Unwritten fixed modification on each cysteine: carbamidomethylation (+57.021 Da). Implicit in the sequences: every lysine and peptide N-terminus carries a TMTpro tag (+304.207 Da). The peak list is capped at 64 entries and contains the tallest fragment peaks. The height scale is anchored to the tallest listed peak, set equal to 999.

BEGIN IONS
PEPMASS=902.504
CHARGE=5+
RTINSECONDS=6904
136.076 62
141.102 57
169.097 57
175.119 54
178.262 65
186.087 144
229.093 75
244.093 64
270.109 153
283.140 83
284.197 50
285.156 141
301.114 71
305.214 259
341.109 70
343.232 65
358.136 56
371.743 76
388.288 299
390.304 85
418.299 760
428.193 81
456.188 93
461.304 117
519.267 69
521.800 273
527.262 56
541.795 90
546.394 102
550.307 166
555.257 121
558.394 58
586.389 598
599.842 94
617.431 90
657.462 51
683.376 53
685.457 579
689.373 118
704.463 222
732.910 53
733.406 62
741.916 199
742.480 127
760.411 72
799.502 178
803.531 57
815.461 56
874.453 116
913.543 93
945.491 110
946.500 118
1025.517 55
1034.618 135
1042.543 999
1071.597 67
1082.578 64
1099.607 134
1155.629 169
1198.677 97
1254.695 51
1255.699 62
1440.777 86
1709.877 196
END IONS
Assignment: LPAVGGNEGVGQVIAVGSSVSALKPGDWVIPANAGLGTWR
Certainty: high
Competing matches: nothing close
Elemental formula: C191[13C]14H329N51[15N]4O58 | Calculated mass: 4507.4837 Da | Cleavages seen: 21 of 39 | Species: Mus musculus | Measured neutral mass: 4507.484 Da | Order not fixed by the main ion series: P2-A3, E8-G9, Q12-L23, P25-D27, G35-L36, G37-W39
Matched peaks: PA-CO internal (141.102) | PA internal (169.097) | y1 (175.119) | GQ internal (186.087) | GGN internal (229.093) | NE internal (244.093) | PGD internal (270.109) | PAN internal (283.140) | VIA internal (284.197) | VGQ internal (285.156) | GNE internal (301.114) | tag ion (305.214) | GGNE internal (358.136) | a1 (390.304) | b1 (418.299) | PGDW internal (456.188) | y4 (519.267) | LK internal (546.394) | PGDWV internal (555.257) | a3 (558.394) | b3 (586.389) | ALK internal (617.431) | a4 (657.462) | b4 (685.457) | y6 (689.373) | SALK internal (704.463) | b5 (742.480) | y7 (760.411) | b6 (799.502) | y8 (874.453) | b7 (913.543) | y9 (945.491) | y9 M+1 (946.500) | y10-NH3 (1025.517) | y10 (1042.543) | y17 2+ (1071.597) | b9-NH3 (1082.578) | b9 (1099.607) | y11 (1155.629) | b10 (1198.677) | y12 (1254.695) | b11 (1255.699) | y13 (1440.777) | y16 (1709.877)

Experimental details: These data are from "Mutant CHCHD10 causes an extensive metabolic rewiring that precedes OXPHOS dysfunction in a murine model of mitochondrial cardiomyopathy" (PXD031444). Origin (species): Mus musculus. The proteins were cleaved with trypsin. Note that the data were acquired on Orbitrap Fusion Lumos with HCD fragmentation.